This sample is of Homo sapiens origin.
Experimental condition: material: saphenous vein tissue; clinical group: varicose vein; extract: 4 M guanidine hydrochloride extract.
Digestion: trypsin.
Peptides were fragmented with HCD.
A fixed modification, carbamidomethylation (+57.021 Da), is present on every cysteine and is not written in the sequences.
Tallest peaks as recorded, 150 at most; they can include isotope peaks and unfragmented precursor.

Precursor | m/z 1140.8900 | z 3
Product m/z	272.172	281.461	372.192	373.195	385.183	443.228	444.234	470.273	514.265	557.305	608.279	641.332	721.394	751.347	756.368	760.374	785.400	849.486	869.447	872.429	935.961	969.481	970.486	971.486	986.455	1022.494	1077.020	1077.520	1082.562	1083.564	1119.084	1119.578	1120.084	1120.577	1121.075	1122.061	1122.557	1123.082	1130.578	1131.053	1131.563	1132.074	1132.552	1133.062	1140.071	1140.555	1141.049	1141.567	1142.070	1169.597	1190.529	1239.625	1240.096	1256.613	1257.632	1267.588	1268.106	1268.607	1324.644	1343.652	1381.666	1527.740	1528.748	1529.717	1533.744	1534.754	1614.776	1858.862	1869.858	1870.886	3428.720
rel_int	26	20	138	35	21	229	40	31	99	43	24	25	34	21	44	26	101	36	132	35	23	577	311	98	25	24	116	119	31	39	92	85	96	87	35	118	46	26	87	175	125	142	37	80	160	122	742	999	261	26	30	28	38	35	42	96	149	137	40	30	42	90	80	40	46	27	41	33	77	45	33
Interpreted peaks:
272.172	y2
470.273	y4
557.305	y5
785.400	y7
872.429	y8
969.481	y9
1082.562	y10
1169.597	y11
1343.652	y13
1527.740	y15
1614.776	y16
1267.588	y27²⁺
1381.666	y29²⁺
1256.613	b13
1239.625	y12-NH3
372.192	b3-NH3
443.228	b4-NH3
514.265	b5-NH3
641.332	b6-H2O
756.368	b7-H2O
869.447	b8-H2O
1533.744	b16-H2O
373.195	b3-NH3 13C
444.234	b4-NH3 13C
970.486	y9 13C
971.486	y9 13C2
1083.564	y10 13C
1528.748	y15 13C
1534.754	b16-H2O 13C
Interpretation: QFIAAQN(+0.98)LGPASGHGTPASSPSSSSLPSPMSPTPR - 45% or QFIAAQNLGPASGHGTPASSPSSSSLPSPMSPTPR via the M+1 peak - 35% or Q(+0.98)FIAAQNLGPASGHGTPASSPSSSSLPSPMSPTPR - 5%
Protein: Palladin (PALLD, Q8WX93)
Organism: Homo sapiens
Measured neutral mass: 3419.648 Da